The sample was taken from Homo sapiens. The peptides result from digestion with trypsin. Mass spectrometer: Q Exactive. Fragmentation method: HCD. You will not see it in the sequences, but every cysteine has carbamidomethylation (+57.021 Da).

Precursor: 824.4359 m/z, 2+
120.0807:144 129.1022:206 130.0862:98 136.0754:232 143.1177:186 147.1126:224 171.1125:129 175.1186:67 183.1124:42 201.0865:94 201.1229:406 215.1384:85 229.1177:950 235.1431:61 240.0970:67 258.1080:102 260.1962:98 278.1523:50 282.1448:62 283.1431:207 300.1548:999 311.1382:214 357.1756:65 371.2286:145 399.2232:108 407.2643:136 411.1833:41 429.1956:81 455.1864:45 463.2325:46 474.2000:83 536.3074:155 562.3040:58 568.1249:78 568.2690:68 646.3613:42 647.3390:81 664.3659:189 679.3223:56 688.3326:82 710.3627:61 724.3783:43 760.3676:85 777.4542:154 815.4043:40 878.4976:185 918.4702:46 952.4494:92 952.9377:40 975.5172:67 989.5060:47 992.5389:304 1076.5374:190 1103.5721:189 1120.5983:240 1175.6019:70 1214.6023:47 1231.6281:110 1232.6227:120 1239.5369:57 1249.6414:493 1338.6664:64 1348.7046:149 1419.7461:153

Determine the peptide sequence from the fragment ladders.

The neutral mass of the precursor (m/z 824.4359, 2+) is 1646.857 Da.

The y ladder begins at 19.018 (water plus a proton) and is read from the C-terminus:
y1 147.1126: +128.0948 = K
y2 260.1962: +113.0836 = L/I
y3 407.2643: +147.0681 = F
y4 536.3074: +129.0431 = E
y5 664.3659: +128.0585 = Q
y6 777.4542: +113.0883 = L/I
y7 878.4976: +101.0434 = T
y8 992.5389: +114.0413 = N
y9 1120.5983: +128.0594 = Q
y10 1249.6414: +129.0431 = E
y11 1348.7046: +99.0632 = V
y12 1419.7461: +71.0415 = A
MH+ - last y ion: 228.12 = possibly D + L/I, or E + V (order not shown)

b ladder from the N-terminus, baseline proton = 1.007:
b2 229.1177: +228.1104 = possibly D + L/I, or E + V, or M + P (order not shown)
b3 300.1548: +71.0371 = A
b4 399.2232: +99.0684 = V

Putting the steps together: {228.1104}AVEQNTLQEFLK. This is not a full sequence. Leu and Ile weigh the same, so both are written L.

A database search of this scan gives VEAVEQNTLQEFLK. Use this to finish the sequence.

VE weighs 228.111, for the gap of 228.1104.
The whole peptide comes to 1646.852 Da, against 1646.857 measured.

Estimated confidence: very high, 99%
Peak assignments: 300.1548 b(3) | 229.1177 b(2) | 1249.6414 y(10) | 201.1229 a(2) | 992.5389 y(8) | 1120.5983 y(9) | 147.1126 y(1) | 129.1022 y(1)-H2O | 664.3659 y(5) | 1103.5721 y(9)-NH3 | 143.1177 internal AV-CO | 878.4976 y(7) | 536.3074 y(4) | 777.4542 y(6) | 1419.7461 y(12) | 1348.7046 y(11) | 371.2286 a(4) | 120.0807 F immonium | 407.2643 y(3) | 171.1125 internal AV | 1232.6227 y(10)-NH3 | 1231.6281 y(10)-H2O | 399.2232 b(4) | 258.1080 internal EQ | 260.1962 y(2) | 130.0862 y(1)-NH3 | 201.0865 internal EA | 215.1384 internal TL | 647.3390 y(5)-NH3 | 429.1956 internal EAVE | 240.0970 internal EQ-H2O | 975.5172 y(8)-NH3 | 357.1756 internal VEQ | 282.1448 b(3)-H2O | 646.3613 y(5)-H2O